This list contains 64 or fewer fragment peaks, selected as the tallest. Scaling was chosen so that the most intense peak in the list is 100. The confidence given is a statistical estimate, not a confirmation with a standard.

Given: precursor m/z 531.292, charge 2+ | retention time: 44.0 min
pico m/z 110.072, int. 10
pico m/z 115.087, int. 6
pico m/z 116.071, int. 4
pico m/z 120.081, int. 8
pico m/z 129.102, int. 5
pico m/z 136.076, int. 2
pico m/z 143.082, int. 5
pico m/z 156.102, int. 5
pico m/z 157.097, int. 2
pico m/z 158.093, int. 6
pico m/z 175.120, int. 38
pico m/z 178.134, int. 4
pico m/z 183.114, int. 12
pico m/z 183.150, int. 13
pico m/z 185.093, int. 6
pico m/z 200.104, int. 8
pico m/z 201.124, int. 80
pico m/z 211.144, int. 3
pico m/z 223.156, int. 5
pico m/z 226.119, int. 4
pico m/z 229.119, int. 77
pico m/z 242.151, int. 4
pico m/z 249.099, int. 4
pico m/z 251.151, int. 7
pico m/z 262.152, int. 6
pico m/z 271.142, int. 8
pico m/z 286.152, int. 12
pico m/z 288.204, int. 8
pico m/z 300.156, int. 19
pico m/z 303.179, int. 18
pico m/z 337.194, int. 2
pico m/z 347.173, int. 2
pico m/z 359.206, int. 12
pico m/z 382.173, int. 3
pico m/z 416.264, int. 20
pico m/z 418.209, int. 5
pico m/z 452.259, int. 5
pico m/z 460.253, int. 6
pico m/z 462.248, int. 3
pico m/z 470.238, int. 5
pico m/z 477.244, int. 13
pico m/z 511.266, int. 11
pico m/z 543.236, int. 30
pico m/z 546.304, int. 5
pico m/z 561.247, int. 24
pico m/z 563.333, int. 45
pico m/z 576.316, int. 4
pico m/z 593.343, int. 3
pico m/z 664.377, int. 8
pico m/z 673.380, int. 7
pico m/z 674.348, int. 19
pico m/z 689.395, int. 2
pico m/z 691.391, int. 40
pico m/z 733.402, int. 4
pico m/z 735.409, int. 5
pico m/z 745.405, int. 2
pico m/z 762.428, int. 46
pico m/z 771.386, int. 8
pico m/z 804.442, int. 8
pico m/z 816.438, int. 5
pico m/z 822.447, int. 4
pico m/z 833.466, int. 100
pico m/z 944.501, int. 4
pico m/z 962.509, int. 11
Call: VEAAQFIQR (99%)
Molecular formula: C47H76N14O14; Calculated mass: 1060.5665 Da; Share of listed intensity explained: 67%
Fragment assignments: int AA-CO at 115.087; imm. F at 120.081; int AA at 143.082; y(1)-NH3+ at 158.093; y(1)+ at 175.120; int AQ at 200.104; a(2)+ at 201.124; b(2)+ at 229.119; int IQ at 242.151; int AAQ at 271.142; y(2)-NH3+ at 286.152; b(3)+ at 300.156; y(2)+ at 303.179; int AQF at 347.173; y(3)+ at 416.264; int AAQF at 418.209; y(4)-NH3+ at 546.304; y(4)+ at 563.333; y(5)+ at 691.391; y(6)-NH3+ at 745.405; y(6)+ at 762.428; y(7)-NH3+ at 816.438; y(7)+ at 833.466; y(8)-H2O+ at 944.501; y(8)+ at 962.509

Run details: Derived from Homo sapiens. How were the ions fragmented? By HCD.